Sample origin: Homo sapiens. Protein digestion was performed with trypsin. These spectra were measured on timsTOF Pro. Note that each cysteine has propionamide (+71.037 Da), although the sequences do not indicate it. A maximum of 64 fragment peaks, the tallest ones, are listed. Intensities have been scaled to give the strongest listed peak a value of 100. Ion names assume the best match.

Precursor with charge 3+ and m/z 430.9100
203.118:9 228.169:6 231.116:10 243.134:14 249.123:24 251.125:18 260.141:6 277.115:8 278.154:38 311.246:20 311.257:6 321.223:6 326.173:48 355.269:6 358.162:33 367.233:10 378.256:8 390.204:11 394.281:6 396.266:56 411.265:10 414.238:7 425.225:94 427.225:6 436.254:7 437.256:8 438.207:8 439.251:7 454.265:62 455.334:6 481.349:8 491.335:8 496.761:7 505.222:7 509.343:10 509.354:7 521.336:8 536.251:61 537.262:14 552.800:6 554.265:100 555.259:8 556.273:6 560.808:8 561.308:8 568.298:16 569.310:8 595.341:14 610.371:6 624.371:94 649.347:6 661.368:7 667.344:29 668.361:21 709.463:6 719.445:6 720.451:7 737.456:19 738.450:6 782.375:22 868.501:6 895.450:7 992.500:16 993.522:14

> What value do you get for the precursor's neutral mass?
Mass (neutral) 1289.708 Da, computed as (m/z − 1.00728) × 3.

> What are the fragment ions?
y(2) = 278.154; y(3) = 425.225; y(4) = 554.265; y(5) = 667.344; y(6) = 782.375; y(7) = 895.450; y(8)++ = 496.761; y(9)++ = 560.808; b(4) = 396.266; b(5) = 509.343; b(6) = 624.371; b(7) = 737.456; y(2)-H2O = 260.141; y(4)-H2O = 536.251; b(5)-H2O = 491.335; b(7)-H2O = 719.445; a(5) = 481.349; a(7) = 709.463; internal IE = 243.134; internal PLD = 326.173; internal DIE = 358.162; internal IEF = 390.204; internal KPLD = 454.265; internal PLDIE = 568.298; y(9)++ isotope = 561.308

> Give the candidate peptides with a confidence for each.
{"GLKPLDIEFMK": 0.99}

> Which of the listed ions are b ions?
b4, b5, b6 and b7.

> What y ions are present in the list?
y2, y3, y4, y5, y6, y7, y8 and y9.

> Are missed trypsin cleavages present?
No missed cleavages.

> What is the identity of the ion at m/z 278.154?
The signal at m/z 278.154 corresponds to y(2), namely the last 2 residues (MK), charge 1+.